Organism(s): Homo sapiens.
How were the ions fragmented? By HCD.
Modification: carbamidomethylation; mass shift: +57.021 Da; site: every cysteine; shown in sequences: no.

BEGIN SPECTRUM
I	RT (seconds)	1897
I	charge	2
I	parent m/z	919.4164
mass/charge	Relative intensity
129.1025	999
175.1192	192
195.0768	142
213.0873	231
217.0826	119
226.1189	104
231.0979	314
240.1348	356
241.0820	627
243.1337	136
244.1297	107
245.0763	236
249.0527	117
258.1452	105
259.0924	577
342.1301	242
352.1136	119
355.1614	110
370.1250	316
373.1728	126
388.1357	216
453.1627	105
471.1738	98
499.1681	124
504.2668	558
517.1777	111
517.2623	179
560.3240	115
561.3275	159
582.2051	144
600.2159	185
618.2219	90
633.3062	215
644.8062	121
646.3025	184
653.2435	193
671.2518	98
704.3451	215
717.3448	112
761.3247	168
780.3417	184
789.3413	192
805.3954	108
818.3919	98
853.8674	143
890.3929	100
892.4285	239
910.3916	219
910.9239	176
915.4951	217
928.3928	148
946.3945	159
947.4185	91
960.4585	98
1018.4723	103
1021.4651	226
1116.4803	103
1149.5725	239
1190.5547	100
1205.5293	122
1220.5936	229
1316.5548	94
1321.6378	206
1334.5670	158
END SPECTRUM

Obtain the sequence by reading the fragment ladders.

Given a precursor m/z of 919.4164 and a charge of 2+, the neutral mass equals 1836.818 Da.

y-ion ladder, read starting at the C-terminus, from H2O plus a proton (19.018):
y 504.2668: +485.2490 = residues left unassigned
y 633.3062: +129.0394 = E
y 704.3451: +71.0389 = A
y 805.3954: +101.0503 = T
y 892.4285: +87.0331 = S
y 1021.4651: +129.0366 = E
y 1149.5725: +128.1074 = K
y 1220.5936: +71.0211 = A
y 1321.6378: +101.0442 = T
The last y ion falls 516.19 short of MH+, which corresponds to residues left unassigned

b fragments, read from the N-terminus, starting with one proton (1.007):
b2 259.0924: +258.0851 = perhaps E + E
b3 388.1357: +129.0433 = E
b4 517.1777: +129.0420 = E
b5 618.2219: +101.0442 = T
b 946.3945: +328.1726 = residues left unassigned
b 1205.5293: +259.1348 = a gap that fits K + M (order open)
b 1334.5670: +129.0377 = E
Final b -> MH+ less water: 485.25 = residues left unassigned

Combined: <gap 258.0851>EETAKESTAE<gap 485.2490>. These steps give only the mass of each gap.

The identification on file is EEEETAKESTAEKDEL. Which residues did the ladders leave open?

258.0851 = EE (calculated 258.085)
485.2490 = KDEL (calculated 485.249)
Its calculated mass is 1836.811 Da, and the precursor gives 1836.818.

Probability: 0.99
Fragment matches:
504.2668: y4
633.3062: y5
704.3451: y6
805.3954: y7
892.4285: y8
1021.4651: y9
1149.5725: y10
1220.5936: y11
1321.6378: y12
259.0924: b2
388.1357: b3
517.1777: b4
618.2219: b5
946.3945: b8
1205.5293: b11
1334.5670: b12
789.3413: b14²⁺
853.8674: b15²⁺
243.1337: y2-H2O
717.3448: y13-NH3²⁺
241.0820: b2-H2O
370.1250: b3-H2O
499.1681: b4-H2O
600.2159: b5-H2O
671.2518: b6-H2O
928.3928: b8-H2O
1116.4803: b10-H2O
1316.5548: b12-H2O
780.3417: b14-H2O²⁺
231.0979: a2
910.3916: parent-H2O²⁺
217.0826: ES internal
240.1348: KE-H2O internal
244.1297: KD internal
245.0763: DE internal
258.1452: KE internal
355.1614: EKD-H2O internal
373.1728: EKD internal